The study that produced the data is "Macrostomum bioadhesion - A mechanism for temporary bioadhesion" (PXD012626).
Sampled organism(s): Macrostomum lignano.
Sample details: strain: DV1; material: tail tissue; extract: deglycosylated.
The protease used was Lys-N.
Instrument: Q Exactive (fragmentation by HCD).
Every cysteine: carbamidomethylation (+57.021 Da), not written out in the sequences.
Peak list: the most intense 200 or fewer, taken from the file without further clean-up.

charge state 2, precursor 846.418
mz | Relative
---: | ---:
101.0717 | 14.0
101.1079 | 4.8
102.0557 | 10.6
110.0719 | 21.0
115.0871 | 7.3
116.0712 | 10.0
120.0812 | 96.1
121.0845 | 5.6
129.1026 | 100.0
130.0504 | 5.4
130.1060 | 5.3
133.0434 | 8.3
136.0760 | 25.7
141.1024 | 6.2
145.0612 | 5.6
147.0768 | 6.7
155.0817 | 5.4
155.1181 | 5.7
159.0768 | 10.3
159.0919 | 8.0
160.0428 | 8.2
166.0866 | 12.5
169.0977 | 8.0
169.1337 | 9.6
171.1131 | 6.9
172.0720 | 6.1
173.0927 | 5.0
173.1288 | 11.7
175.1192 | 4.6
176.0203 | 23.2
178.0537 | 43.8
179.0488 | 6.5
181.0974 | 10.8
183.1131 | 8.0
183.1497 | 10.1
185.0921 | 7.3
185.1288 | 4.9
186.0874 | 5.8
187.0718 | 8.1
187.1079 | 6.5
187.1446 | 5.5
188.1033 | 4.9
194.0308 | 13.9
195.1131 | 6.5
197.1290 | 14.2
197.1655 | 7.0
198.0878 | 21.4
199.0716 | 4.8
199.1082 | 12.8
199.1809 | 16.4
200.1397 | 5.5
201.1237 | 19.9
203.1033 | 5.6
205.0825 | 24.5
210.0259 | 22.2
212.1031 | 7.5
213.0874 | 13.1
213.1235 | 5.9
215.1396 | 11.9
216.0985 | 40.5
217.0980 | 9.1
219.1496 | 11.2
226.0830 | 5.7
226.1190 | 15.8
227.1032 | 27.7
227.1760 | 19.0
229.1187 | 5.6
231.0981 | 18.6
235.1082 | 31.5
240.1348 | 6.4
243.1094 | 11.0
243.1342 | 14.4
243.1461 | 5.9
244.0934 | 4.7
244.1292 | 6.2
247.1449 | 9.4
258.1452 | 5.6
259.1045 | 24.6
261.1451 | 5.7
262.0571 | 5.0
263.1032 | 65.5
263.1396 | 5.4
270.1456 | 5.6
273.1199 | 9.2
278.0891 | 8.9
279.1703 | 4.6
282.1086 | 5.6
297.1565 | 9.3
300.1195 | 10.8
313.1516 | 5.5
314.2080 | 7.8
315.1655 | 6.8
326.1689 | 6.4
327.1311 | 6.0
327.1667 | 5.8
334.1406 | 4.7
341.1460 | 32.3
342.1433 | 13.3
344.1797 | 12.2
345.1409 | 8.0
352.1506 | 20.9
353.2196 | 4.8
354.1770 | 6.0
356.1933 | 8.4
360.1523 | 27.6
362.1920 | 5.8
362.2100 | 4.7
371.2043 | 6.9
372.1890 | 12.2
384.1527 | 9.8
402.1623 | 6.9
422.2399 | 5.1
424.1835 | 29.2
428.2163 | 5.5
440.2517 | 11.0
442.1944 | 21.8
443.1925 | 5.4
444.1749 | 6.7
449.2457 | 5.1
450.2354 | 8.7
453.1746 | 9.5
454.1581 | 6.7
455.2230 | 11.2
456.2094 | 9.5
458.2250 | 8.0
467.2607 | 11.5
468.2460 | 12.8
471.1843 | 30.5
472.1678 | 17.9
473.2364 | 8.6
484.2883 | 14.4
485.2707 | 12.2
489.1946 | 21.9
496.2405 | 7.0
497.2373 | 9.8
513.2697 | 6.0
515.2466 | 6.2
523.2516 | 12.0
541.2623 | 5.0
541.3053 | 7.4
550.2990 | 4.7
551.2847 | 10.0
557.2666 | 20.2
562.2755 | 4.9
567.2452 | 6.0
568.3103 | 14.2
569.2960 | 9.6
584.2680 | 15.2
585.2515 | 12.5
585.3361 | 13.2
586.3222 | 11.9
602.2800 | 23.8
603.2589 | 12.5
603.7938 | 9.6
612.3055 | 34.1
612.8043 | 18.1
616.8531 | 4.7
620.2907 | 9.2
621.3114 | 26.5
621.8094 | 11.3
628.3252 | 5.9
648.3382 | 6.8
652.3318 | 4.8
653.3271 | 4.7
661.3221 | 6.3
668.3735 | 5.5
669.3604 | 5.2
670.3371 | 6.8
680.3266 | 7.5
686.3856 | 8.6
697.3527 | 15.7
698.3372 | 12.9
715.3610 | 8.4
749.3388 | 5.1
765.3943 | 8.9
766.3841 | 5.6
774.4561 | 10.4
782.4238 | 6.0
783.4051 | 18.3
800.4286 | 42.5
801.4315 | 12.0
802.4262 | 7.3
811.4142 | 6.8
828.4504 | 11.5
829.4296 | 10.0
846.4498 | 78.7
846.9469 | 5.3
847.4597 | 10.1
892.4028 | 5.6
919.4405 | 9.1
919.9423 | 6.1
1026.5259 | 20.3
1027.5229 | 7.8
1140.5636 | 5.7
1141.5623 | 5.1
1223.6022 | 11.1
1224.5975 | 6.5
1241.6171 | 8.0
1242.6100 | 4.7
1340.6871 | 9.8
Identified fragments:
205.0825  y2
352.1506  y3
892.4028  y8
243.1461  b2
371.2043  b3
484.2883  b4
585.3361  b5
686.3856  b6
800.4286  b7
449.2457  b8 2+
1026.5259  b9
1140.5636  b10
1241.6171  b11
621.3114  b11 2+
1340.6871  b12
187.0718  y2-H2O
334.1406  y3-H2O
226.1190  b2-NH3
354.1770  b3-NH3
467.2607  b4-NH3
568.3103  b5-NH3
668.3735  b6-H2O
669.3604  b6-NH3
782.4238  b7-H2O
783.4051  b7-NH3
562.2755  b10-NH3 2+
1223.6022  b11-H2O
612.3055  b11-H2O 2+
101.1079  a1
297.1565  NTV-H2O internal
313.1516  TNP internal
315.1655  NTV internal
327.1311  ENT-H2O internal
341.1460  NPE internal
345.1409  ENT internal
356.1933  NQL internal
442.1944  TNPE internal
541.2623  PENTV internal
101.0717  Q immonium
102.0557  E immonium
120.0812  F immonium
121.0845  F immonium isotope
612.8043  b11-H2O 2+ isotope
621.8094  b11 2+ isotope
801.4315  b7 isotope
1027.5229  b9 isotope
1141.5623  b10 isotope
1224.5975  b11-H2O isotope
1242.6100  b11 isotope
Peptide: KNQLTTNPENTVFDA
Confidence: 0.99
PTMs: none | Cleavages seen: 12 of 14 | Observed mass: 1690.821 Da